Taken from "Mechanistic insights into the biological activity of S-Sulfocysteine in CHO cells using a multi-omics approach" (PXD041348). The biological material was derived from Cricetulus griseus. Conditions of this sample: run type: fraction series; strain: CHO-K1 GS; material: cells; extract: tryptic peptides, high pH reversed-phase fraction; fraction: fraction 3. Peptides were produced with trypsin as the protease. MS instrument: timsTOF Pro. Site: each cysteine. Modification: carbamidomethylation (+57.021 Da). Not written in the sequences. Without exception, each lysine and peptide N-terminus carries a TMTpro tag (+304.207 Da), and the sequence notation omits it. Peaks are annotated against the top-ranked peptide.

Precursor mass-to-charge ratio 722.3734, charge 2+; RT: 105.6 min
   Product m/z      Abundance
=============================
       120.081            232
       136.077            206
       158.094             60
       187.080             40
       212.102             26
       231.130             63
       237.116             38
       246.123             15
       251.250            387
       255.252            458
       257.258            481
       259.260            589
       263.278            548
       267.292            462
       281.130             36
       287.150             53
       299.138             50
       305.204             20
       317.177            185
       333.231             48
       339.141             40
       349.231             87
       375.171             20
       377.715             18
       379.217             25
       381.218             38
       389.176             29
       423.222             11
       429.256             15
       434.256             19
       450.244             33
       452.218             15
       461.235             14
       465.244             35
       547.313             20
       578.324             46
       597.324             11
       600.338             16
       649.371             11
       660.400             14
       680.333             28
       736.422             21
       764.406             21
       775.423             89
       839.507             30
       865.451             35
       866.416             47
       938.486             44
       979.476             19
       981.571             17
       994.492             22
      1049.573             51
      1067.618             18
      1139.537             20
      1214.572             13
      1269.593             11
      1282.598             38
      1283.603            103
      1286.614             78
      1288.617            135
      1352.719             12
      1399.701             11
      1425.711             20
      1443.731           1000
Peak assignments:
450.24: y4
680.33: y6 +TE
866.42: y7 +W
465.24: b1 +C
578.32: b2 +I
764.41: b3 +W
865.45: b4 +T
994.49: b5 +E
158.09: y1-17
1443.73: p
120.08: Imm-F
Proposed sequence: CIWTEGAFR, probability 0.65